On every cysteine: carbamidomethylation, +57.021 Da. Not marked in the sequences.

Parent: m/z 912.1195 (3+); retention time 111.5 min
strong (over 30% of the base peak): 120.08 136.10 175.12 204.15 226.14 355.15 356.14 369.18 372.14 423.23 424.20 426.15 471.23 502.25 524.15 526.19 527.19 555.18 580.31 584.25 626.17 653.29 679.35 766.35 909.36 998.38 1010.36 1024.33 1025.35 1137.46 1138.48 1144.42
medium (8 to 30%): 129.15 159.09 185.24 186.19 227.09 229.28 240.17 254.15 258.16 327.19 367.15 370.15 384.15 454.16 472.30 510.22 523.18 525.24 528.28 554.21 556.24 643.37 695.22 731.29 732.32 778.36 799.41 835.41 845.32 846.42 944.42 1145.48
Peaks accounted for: y8 (1024.33) | y5 (653.29) | b3 (372.14) | y4 (524.15) | y9 (1137.46) | b5 (584.25) | b10 (1144.42) | b4 (471.23) | y6 (766.35) | y7 (909.36) | y1 (175.12) | y8 13C (1025.35) | y3 (423.23) | Imm-F (120.08) | Imm-Y (136.10) | y9 13C (1138.48) | b10 13C (1145.48) | b7 (845.32) | y5^2 (327.19) | b6 (731.29) | b8 (944.42) | y4 13C (525.24) | b14^2 (799.41)
First choice: AHYVLM(ox)NVEAPQEVIDE(me)LETTFR
Conf.: probable
Also possible: none in contention
Modifications: oxidation on M6 and methylation on E17
Error: +1.7 ppm
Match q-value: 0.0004
Residues the ladder does not order: A1-Y3, E9-A10, P11-V14, T21-F22

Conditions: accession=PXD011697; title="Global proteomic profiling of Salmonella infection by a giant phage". Sample source (organism): Salmonella phage SPN3US. Digestion: trypsin. Measurements were performed with Orbitrap Fusion Lumos as the instrument. Expect fragment mass errors of up to 0.5 m/z.